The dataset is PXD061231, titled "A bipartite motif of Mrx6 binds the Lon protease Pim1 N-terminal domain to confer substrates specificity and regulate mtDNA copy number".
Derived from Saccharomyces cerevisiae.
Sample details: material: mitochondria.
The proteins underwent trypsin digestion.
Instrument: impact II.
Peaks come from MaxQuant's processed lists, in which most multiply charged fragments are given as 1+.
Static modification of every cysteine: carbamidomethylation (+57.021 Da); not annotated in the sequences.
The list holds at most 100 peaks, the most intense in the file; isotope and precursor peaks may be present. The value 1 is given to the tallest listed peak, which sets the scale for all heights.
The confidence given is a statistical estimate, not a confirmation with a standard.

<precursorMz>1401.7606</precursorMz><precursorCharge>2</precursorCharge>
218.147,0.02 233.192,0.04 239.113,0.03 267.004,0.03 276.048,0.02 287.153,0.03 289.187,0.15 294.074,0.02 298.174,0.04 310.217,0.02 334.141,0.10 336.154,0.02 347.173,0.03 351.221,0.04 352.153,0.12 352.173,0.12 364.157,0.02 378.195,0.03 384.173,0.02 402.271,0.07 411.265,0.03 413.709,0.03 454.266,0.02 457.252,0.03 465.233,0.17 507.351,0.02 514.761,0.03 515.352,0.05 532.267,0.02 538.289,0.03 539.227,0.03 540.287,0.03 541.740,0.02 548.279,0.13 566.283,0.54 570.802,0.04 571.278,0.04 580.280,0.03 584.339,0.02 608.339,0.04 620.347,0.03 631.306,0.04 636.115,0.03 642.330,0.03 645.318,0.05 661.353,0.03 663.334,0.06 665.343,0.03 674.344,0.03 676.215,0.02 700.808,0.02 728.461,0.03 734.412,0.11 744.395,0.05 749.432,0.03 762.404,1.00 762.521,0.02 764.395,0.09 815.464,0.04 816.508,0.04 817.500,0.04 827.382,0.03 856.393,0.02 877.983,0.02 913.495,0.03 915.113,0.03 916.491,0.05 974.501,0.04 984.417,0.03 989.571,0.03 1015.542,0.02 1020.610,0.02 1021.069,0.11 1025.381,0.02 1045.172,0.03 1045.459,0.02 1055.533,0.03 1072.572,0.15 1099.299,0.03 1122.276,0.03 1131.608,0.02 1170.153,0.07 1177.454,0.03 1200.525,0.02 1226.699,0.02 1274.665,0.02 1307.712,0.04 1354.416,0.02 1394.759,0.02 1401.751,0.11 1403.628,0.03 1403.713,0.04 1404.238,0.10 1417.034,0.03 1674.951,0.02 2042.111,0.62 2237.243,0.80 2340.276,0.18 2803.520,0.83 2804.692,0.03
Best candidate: TSYITPVPGGVGPMTVAM(ox)LVSNVLLAAK
Confidence: fair
Alternatives: TSYITPVPGGVGPM(ox)TVAMLVSNVLLAAK [speculative]
Positional isomers that this scan does not fully resolve.
Source protein: C-1-tetrahydrofolate synthase, mitochondrial (MIS1, P09440); Position in protein: 294-321; Organism: Saccharomyces cerevisiae; Observed mass: 2801.507 Da
Marked peaks (top candidate): 218.147 -> y2, 289.187 -> y3, 402.271 -> y4, 515.352 -> y5, 728.461 -> y7, 1021.069 -> y21^2, 2237.243 -> y23, 1307.712 -> y26^2, 352.153 -> b3, 465.233 -> b4, 566.283 -> b5, 663.334 -> b6, 762.404 -> b7, 916.491 -> b9, 1072.572 -> b11, 334.141 -> b3-H2O, 548.279 -> b5-H2O, 645.318 -> b6-H2O, 744.395 -> b7-H2O, 538.289 -> a5, 734.412 -> a7, 298.174 -> TPV internal